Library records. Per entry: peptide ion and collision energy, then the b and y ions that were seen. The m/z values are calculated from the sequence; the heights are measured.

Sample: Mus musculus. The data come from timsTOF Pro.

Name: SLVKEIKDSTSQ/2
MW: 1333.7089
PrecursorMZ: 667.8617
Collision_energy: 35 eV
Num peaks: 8
557.329 810 b5
665.310 347 y6
670.413 452 b6
778.394 463 y7
907.437 389 y8
913.535 210 b8
1035.532 610 y9
1101.615 999 b10

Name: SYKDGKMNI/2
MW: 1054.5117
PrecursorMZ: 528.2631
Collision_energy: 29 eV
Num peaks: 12
377.185 147 y3
379.198 192 b3
494.225 435 b4
505.280 124 y4
551.246 161 b5
562.302 381 y5
677.329 968 y6
679.341 296 b6
805.424 999 y7
810.381 262 b7
924.424 96 b8
968.487 87 y8

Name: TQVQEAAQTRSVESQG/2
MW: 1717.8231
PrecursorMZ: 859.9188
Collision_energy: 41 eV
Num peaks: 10
329.182 413 b3
420.173 466 y4
457.241 506 b4
586.283 586 b5
606.273 120 y6
657.320 679 b6
863.422 240 y8
957.464 853 b9
991.480 426 y9
1062.517 999 y10

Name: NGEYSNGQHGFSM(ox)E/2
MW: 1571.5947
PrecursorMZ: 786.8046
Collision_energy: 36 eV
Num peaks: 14
295.096 804 y2
301.114 621 b3
382.128 779 y3
464.178 719 b4
551.210 670 b5
586.218 840 y5
665.253 779 b6
722.274 487 b7
723.277 999 y6
850.333 779 b8
908.357 597 y8
987.391 500 b9
1022.400 573 y9
1044.413 292 b10

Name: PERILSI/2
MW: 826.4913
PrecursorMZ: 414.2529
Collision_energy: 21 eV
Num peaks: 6
383.204 210 b3
496.288 148 b4
601.403 234 y5
609.372 999 b5
696.404 917 b6
730.446 506 y6